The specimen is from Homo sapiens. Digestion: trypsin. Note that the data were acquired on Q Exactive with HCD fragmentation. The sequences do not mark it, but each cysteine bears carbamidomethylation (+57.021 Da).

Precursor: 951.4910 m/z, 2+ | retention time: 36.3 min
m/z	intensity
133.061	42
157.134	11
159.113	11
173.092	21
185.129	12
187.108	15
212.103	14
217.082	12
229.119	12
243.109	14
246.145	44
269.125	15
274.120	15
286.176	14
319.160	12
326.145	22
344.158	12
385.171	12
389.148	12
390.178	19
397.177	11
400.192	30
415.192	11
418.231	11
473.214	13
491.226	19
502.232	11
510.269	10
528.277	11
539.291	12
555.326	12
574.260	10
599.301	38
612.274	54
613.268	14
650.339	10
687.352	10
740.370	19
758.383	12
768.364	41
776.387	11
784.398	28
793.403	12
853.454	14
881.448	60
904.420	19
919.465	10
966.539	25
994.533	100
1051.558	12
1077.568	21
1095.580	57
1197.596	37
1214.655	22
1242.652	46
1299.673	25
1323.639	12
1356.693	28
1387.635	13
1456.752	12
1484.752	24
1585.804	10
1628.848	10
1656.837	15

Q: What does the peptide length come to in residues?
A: 18 residues in total.

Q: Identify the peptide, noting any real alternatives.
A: NERPDGVLLTFGGQTALN
Estimated confidence: almost certain, 99%

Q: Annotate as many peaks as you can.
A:
- y1, 133.061
- internal AL-CO, 157.134
- internal TA, 173.092
- internal AL, 185.129
- y2-NH3, 229.119
- internal GGQ, 243.109
- y2, 246.145
- internal TAL, 286.176
- internal GGQT, 344.158
- internal FGGQ, 390.178
- b3, 400.192
- y4, 418.231
- y5-H2O, 528.277
- b10-H2O(2+), 539.291
- b5, 612.274
- b12(2+), 650.339
- a7, 740.370
- b7, 768.364
- b15-H2O(2+), 784.398
- b15(2+), 793.403
- a8, 853.454
- b8, 881.448
- a9, 966.539
- b9, 994.533
- b10-H2O, 1077.568
- b10, 1095.580
- a11, 1214.655
- b11, 1242.652
- b12, 1299.673
- b13, 1356.693
- a14, 1456.752
- b14, 1484.752
- b15, 1585.804
- a16, 1628.848
- b16, 1656.837

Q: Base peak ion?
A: m/z 994.533 corresponds to b9, i.e. the first 9 residues (NERPDGVLL), charge 1+.

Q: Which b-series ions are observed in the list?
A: b3, b5, b7, b8, b9, b10, b11, b12, b13, b14, b15 and b16.

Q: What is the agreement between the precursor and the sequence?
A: The m/z calculates to 951.4894, so the error is +1.7 ppm.